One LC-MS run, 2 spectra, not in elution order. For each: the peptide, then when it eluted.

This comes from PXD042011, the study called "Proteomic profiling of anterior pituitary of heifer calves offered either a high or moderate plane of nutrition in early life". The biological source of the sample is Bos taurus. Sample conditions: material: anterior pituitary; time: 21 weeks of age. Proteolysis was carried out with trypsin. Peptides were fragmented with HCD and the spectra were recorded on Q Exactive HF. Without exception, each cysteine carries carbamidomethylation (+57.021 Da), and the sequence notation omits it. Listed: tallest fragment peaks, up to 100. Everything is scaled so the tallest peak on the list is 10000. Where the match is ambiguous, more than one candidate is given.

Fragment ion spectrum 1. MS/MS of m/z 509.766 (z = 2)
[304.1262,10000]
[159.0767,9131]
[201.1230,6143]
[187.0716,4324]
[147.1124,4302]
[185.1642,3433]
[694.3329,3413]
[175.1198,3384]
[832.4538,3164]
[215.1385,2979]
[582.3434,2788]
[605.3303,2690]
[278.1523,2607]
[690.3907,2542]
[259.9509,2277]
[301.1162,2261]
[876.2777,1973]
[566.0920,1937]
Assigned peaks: [(147.11, "y1"), (278.15, "y2"), (605.33, "y5"), (832.45, "y8"), (187.07, "b2"), (301.12, "b4"), (159.08, "a2")]
Best hit: DAGGLVIDMK (99%)
RT: 51.5 min

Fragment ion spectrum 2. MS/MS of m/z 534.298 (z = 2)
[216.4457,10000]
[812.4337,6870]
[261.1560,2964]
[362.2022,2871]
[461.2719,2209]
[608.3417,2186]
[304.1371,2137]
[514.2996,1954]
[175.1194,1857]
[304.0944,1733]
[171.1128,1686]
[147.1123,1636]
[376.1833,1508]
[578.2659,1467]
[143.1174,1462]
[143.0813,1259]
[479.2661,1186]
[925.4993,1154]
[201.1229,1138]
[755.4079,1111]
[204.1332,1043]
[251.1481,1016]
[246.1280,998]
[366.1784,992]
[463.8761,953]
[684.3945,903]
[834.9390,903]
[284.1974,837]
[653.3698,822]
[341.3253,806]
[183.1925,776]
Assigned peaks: [(147.11, "y1"), (204.13, "y2"), (261.16, "y3"), (362.20, "y4"), (461.27, "y5"), (608.34, "y6"), (755.41, "y7"), (812.43, "y8"), (925.50, "y9"), (143.08, "b2")]
Best hit: AAIGFFVTGGK (99%)
RT: 63.8 min